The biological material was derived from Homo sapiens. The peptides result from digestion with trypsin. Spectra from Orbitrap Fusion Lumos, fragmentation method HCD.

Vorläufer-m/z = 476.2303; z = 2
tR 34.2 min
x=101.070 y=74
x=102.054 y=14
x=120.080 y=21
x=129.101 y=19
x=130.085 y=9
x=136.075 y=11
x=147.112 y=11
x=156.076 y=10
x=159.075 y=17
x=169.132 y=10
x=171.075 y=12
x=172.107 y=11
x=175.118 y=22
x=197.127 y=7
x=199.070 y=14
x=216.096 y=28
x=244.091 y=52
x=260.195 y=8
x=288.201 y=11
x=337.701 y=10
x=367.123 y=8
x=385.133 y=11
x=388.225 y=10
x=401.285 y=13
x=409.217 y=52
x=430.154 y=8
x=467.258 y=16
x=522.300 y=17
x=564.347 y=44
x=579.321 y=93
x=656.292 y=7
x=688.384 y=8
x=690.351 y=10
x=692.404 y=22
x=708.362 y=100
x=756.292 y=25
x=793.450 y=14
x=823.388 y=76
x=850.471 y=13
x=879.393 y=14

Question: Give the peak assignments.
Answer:
* 175.118 = y1 +R
* 409.217 = y3 +SF
* 522.300 = y4 +I
* 579.321 = y5 +G
* 708.362 = y6 +E
* 823.388 = y7 +D
* 244.091 = b2 +[Carbamidomethyl]-AD
* 430.154 = b4 +EG
* 690.351 = y6-H2O
* 101.070 = a1
* 216.096 = a2
* 102.054 = imm. E
* 120.080 = imm. F

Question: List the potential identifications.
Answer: [Carbamidomethyl]-ADEGISFR
P(correct): 0.85